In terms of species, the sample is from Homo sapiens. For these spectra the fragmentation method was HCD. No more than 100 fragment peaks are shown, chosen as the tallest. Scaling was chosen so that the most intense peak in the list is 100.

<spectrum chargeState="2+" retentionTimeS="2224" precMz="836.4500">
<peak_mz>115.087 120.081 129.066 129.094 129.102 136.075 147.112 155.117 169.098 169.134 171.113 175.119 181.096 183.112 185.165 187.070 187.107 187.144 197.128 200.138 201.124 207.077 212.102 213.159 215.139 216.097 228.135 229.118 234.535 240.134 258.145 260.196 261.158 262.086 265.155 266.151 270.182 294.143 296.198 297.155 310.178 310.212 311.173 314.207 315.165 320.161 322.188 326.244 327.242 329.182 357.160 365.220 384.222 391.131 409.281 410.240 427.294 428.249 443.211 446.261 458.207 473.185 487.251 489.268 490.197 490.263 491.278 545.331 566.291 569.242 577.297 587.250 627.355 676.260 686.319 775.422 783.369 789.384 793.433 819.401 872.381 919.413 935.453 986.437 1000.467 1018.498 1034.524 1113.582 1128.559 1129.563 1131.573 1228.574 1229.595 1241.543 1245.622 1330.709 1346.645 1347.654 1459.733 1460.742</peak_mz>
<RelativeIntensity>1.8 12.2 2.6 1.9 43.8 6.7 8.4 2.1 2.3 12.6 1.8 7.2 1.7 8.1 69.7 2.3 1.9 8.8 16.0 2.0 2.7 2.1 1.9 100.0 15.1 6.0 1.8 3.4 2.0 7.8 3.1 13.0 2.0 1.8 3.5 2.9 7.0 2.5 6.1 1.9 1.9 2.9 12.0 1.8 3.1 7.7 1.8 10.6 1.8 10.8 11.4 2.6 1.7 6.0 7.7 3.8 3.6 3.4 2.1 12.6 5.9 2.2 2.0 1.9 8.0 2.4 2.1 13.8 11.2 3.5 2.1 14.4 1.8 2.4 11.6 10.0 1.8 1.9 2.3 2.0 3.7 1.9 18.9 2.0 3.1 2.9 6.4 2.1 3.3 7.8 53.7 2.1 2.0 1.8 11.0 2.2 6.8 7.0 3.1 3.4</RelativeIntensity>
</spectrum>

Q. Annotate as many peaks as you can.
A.
169.13 int. PV-CO
185.17 a2+
187.07 int. GE
187.14 int. LT-CO
197.13 int. PV
201.12 int. EV-CO
212.10 int. NP
213.16 b2+
215.14 int. LT
216.10 int. TN
229.12 int. EV
240.13 int. EK-H2O
258.15 int. EK
260.20 y2+
262.09 int. C(cam)T
296.20 int. VLT-H2O
297.16 int. GEK-H2O
311.17 int. NPV
314.21 int. VLT
315.17 int. GEK
326.24 b3+
329.18 int. LTN
357.16 int. PVC(cam)
391.13 int. C(cam)TE
409.28 b4-H2O+
427.29 b4+
428.25 y4-H2O+
446.26 y4+
458.21 int. PVC(cam)T
490.20 int. VC(cam)TE
545.33 y5+
566.29 y10++
587.25 int. PVC(cam)TE
686.32 int. PVC(cam)TEV
775.42 y7+
935.45 y8+
1034.52 y9+
1113.58 y10-H2O+
1131.57 y10+
1228.57 y11-NH3+
1245.62 y11+
1346.65 y12+
1347.65 y12+ 13C
1459.73 y13+
1460.74 y13+ 13C

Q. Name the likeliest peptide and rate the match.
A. IVLTNPVC(cam)TEVGEKI, probability 0.99

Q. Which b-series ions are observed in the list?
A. b2, b3 and b4.

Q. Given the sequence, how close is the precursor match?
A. Calculated m/z 836.4529 implies an error of -3.5 ppm.